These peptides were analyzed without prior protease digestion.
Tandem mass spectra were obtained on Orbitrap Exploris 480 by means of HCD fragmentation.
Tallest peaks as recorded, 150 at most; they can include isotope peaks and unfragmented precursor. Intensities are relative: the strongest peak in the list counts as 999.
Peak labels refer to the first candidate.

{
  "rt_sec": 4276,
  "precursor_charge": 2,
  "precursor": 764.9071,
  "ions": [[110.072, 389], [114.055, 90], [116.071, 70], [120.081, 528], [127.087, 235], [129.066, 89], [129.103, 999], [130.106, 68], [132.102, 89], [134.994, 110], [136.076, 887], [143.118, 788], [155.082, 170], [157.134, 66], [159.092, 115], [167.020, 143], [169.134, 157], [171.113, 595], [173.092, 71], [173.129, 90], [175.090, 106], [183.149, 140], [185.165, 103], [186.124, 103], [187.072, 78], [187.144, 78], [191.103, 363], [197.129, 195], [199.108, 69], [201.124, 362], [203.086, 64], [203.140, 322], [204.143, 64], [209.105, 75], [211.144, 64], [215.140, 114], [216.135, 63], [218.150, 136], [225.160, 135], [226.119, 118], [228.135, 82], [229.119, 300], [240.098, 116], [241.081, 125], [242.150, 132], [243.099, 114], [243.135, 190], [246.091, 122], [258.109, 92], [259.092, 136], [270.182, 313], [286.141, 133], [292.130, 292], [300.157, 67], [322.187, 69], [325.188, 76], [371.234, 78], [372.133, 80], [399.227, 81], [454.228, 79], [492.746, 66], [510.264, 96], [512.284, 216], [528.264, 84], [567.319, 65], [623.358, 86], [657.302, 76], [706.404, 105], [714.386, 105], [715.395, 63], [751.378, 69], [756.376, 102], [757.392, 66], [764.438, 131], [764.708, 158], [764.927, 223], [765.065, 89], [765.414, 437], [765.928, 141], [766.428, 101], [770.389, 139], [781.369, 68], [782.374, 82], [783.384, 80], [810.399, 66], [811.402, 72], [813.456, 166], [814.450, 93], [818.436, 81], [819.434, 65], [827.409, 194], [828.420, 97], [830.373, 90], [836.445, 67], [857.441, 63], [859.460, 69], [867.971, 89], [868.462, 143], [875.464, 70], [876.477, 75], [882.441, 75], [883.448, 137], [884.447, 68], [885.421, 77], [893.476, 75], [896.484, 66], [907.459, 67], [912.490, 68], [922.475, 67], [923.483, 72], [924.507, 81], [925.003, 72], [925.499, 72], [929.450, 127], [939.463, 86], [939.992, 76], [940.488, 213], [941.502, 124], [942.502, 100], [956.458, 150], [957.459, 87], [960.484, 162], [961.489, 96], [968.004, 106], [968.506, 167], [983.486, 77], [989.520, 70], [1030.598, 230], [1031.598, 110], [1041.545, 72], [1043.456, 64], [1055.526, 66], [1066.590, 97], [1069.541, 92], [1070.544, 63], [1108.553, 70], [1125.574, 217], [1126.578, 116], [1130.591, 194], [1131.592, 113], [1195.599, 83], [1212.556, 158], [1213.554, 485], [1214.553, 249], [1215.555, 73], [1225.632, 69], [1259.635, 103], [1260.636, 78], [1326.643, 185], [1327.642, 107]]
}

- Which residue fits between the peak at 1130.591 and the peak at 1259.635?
  gap=129.044; residue=glutamate (E); residue mass=129.043

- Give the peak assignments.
  191.10 = y2+ +TA, 512.28 = y5+ +HAI, 813.46 = y8+ +TTV, 960.48 = y9+ +M(ox), 1130.59 = y11+ +GL, 1259.64 = y12+ +E, 171.11 = b2+ +GI, 270.18 = b3+ +V, 399.23 = b4+ +E, 1225.63 = b12+, 173.09 = y2-H2O+, 896.48 = y9-CH4SO+, 1066.59 = y11-CH4SO+, 143.12 = a2+, 286.14 = VEG internal, 300.16 = EGL internal, 322.19 = HAI internal, 110.07 = imm(H), 961.49 = y9+ iso1, 1131.59 = y11+ iso1, 1260.64 = y12+ iso1

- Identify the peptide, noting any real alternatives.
  GIVEGLM(ox)TTVHAITA
Confidence: 99%
Next best: nothing close

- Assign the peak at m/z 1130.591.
  m/z 1130.591 corresponds to y11+, i.e. the last 11 residues (GLMTTVHAITA), charge 1+.

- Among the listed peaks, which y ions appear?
  y2, y5, y8, y9, y11 and y12.

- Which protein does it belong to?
  Glyceraldehyde-3-phosphate dehydrogenase (GAPDH, P04406, Homo sapiens), residues 169 to 183.

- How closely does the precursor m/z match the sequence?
  By calculation the m/z is 764.9056, which means an error of +1.9 ppm.